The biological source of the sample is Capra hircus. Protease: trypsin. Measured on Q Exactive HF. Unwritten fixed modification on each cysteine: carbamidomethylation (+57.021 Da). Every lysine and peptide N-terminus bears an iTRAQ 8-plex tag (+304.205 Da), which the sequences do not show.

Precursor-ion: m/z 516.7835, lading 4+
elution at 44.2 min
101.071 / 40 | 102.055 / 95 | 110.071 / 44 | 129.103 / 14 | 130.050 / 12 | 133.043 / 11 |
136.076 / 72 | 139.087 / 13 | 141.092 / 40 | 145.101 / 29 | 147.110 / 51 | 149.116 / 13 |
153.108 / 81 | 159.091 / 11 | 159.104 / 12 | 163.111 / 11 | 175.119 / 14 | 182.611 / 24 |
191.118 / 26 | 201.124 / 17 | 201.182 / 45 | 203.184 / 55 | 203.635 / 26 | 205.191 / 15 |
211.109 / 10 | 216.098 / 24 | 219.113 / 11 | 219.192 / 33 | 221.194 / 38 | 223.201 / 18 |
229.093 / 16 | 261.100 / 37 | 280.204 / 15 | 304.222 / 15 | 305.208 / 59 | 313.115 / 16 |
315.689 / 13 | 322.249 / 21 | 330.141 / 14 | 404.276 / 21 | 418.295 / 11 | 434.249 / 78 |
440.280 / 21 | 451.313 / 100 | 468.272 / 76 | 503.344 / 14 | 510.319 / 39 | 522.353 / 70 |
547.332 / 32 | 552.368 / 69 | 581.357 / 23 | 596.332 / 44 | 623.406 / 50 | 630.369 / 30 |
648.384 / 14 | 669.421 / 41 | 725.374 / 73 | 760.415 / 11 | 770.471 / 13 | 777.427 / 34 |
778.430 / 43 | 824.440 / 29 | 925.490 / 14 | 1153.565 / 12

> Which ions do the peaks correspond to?
ion	m/z
y1	451.313
imm. E	102.055
b1	468.272
b3	725.374
imm. Y	136.076
y2	522.353
b2	596.332
y3	669.421
imm. Q	101.071
b4	824.440
a1	440.280
int(TNN)	330.141
b5	925.490
b7	1153.565

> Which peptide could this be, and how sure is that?
YQEVTNNLEFAK
Posterior probability: 0.99
Lower-ranked matches: none close